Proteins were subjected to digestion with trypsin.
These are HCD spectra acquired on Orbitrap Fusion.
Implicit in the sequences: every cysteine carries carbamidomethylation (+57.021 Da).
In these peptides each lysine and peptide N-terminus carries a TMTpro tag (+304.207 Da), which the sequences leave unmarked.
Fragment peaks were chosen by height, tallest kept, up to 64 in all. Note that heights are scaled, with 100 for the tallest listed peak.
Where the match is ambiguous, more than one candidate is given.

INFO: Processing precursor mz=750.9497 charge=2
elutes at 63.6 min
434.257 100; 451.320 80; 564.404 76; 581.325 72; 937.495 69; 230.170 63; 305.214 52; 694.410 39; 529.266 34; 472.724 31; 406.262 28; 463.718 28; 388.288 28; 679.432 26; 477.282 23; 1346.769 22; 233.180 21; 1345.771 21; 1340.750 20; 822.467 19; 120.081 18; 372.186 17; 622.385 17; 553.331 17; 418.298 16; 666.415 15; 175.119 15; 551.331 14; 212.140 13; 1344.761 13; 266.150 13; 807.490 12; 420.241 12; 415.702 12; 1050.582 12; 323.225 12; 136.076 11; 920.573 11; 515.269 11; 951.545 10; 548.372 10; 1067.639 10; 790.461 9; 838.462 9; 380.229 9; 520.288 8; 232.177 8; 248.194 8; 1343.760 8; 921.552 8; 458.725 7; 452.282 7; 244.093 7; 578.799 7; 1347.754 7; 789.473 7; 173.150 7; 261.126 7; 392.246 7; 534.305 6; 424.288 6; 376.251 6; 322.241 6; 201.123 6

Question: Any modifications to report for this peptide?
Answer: No modification to report.

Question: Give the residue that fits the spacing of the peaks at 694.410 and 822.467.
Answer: The interval measures 128.057 and matches glutamine (Q), residue mass 128.059.

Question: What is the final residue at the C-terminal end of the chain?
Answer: Residue: lysine (K).

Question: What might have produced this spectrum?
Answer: EFLQDLK
Assignment confidence: almost certain, 99%

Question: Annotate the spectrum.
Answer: [(120.081, "imm(F)"), (244.093, "int. QD"), (305.214, "intact tag"), (406.262, "a1"), (434.257, "b1"), (451.320, "y1"), (553.331, "a2"), (564.404, "y2"), (581.325, "b2"), (666.415, "a3"), (679.432, "y3"), (694.410, "b3"), (789.473, "y4-H2O"), (790.461, "y4-NH3"), (807.490, "y4"), (822.467, "b4"), (920.573, "y5"), (937.495, "b5"), (1050.582, "b6"), (1067.639, "y6")]

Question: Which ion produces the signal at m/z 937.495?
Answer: At m/z 937.495 the ion is b5, which denotes the first 5 residues (EFLQD), charge 1+.

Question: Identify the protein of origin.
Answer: Fibroblast growth factor (Acidic) intracellular binding protein, isoform CRA_d (Fibp, A6HZ60), residues 236 to 242.

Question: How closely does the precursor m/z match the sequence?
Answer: Error +0.2 ppm vs. calculated m/z 750.9495.

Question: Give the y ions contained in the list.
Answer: y1, y2, y3, y4, y5 and y6.